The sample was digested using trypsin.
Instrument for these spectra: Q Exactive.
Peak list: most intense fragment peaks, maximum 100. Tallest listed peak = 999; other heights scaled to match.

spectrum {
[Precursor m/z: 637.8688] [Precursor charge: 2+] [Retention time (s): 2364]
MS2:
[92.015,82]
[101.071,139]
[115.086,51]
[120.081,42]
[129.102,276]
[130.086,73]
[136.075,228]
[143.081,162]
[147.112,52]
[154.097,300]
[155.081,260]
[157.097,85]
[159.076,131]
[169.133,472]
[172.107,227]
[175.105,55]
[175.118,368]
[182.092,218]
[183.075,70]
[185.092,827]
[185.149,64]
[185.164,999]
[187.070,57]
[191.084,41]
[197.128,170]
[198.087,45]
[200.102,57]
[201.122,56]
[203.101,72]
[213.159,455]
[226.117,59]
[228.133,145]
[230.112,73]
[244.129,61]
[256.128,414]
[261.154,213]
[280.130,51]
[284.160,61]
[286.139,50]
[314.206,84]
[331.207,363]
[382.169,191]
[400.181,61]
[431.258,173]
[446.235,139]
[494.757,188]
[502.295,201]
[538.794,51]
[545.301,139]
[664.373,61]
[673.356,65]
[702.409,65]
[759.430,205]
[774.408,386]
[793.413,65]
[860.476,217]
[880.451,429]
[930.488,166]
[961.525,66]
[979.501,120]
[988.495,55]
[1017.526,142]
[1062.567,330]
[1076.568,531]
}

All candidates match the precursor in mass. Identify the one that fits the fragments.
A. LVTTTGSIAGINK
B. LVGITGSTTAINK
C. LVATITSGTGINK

(A)
Counting the matched b and y ions gives 11 for A, 4 for B and 5 for C.

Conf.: almost certain
Explained peaks: y1 (147.112), y2 (261.154), y4 (431.258), y5 (502.295), y7 (702.409), y8 (759.430), y9 (860.476), y10 (961.525), y11 (1062.567), b2 (213.159), b3 (314.206), y1-18 (129.102), y1-17 (130.086), y2-17 (244.129), a2 (185.164)